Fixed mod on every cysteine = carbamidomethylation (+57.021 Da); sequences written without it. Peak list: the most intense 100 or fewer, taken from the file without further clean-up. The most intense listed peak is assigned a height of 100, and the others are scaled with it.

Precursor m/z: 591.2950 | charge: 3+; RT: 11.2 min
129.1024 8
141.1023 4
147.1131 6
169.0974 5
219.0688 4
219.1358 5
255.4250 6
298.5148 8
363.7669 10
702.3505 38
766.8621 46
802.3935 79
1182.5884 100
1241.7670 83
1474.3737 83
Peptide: APAEAEAAKEEAKEEAK
Assignment confidence: highly likely
Alternative assignments: none in contention
Mods: none | Chemical formula: C74H122N20O30 | Calculated monoisotopic mass: 1770.8636 Da | Explained intensity: 38% | Cleavages seen: 4 of 16 | From protein: RanBD1 domain-containing protein (CHLRE_15g641000v5, A0A2K3CWV1) | Species: Chlamydomonas reinhardtii | Precursor neutral mass: 1770.863 Da | Order taken from the database: A1-P2, A5-A16
Ions assigned: y(15)++ = 802.39 | y(14)++ = 766.86 | y(13)++ = 702.35 | y(1)-H2O = 129.10 | y(1) = 147.11 | b(2) = 169.10 | a(2) = 141.10

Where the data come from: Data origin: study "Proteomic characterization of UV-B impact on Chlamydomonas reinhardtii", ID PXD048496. Organism(s): Chlamydomonas reinhardtii. The sample: material: cells, membrane-enriched pellet; treatment: UV-B; time: 16 h; medium: High Salt Medium. Protein cleavage by trypsin. Spectrometer: Q Exactive HF.